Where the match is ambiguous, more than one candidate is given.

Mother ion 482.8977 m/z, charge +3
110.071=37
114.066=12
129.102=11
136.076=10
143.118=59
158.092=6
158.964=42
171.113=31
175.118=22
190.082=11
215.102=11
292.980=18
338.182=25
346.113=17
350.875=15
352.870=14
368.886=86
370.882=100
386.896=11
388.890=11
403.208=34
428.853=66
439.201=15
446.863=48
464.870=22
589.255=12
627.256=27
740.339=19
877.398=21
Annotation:
  175.118 y1+
  338.182 y2+
  627.256 y4+
  740.339 y5+
  877.398 y6+
  439.201 y6++
  589.255 y9++
  171.113 b2+
  158.092 y1-NH3+
  143.118 a2+
  110.071 immonium H
  136.076 immonium Y
Suggested sequence: VAVDGQHIC(+57.02)EYR (firm)
Precursor mass error: -0.6 ppm; Intensity explained: 35%; Cleavages seen: 7 of 11; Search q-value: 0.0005; Protein: Galectin 5 (Lgals5, G3V7N2); Residues: 109-120; Order not fixed by the main ion series: V1-A2, D4-Q6, C9-E10

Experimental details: Sample from Rattus norvegicus. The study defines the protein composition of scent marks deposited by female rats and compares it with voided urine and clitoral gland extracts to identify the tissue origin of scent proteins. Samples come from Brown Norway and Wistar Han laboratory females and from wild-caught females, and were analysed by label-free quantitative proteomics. Sample conditions: method: nanoLC-MS/MS, data-dependent acquisition, label-free. The protein sample was treated with trypsin for digestion.